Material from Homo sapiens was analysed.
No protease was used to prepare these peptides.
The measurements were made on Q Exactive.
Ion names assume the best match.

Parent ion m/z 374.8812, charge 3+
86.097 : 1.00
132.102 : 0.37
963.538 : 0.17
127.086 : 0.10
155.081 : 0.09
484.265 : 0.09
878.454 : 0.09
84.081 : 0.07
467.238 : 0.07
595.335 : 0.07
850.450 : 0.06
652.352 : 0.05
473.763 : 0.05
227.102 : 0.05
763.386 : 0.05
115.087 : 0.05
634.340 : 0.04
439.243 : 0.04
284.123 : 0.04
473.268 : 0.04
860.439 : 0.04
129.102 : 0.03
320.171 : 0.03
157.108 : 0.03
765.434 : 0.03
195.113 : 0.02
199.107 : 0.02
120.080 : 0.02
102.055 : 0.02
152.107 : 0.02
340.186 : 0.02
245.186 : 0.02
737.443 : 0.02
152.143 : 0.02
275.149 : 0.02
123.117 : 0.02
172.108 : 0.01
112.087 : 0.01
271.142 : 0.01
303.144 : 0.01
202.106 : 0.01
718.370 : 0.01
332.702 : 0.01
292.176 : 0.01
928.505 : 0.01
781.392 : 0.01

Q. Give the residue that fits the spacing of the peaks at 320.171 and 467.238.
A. Between the peaks lies a gap of 147.067, matching phenylalanine (F), for which the residue mass is 147.068.

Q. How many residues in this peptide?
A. 9 amino acid residues.

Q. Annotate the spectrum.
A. y1 +L at 132.102, y2 +L at 245.186, b2 +RY at 320.171, b3 +F at 467.238, b4 +K at 595.335, b5 +G at 652.352, b7 +PE at 878.454, b2-NH3 at 303.144, b5-H2O at 634.340, b7-H2O at 860.439, a2 at 292.176, a3 at 439.243, a7 at 850.450, int. GP-CO at 127.086, int. GP at 155.081, int. PE-CO at 199.107, int. PE at 227.102, int. GPE at 284.123, int. PEL at 340.186, Imm-K-NH3 at 84.081, Imm-L/I at 86.097, Imm-E at 102.055, Imm-R-NH3 at 112.087, Imm-F at 120.080

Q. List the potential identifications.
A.
  RYFKGPELL (prob. 99%)

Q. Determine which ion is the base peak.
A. m/z 86.097 is identified as Imm-L/I, representing the immonium ion of leucine or isoleucine.

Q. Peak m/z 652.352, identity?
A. At m/z 652.352 the ion is b5, which denotes the first 5 residues (RYFKG), charge 1+.

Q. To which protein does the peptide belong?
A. Casein kinase II subunit alpha (CSNK2A1, P68400), residues 195 to 203; number of other genes with the same peptide: 2.

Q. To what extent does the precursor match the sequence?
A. Calc. m/z 374.8817, error -1.4 ppm.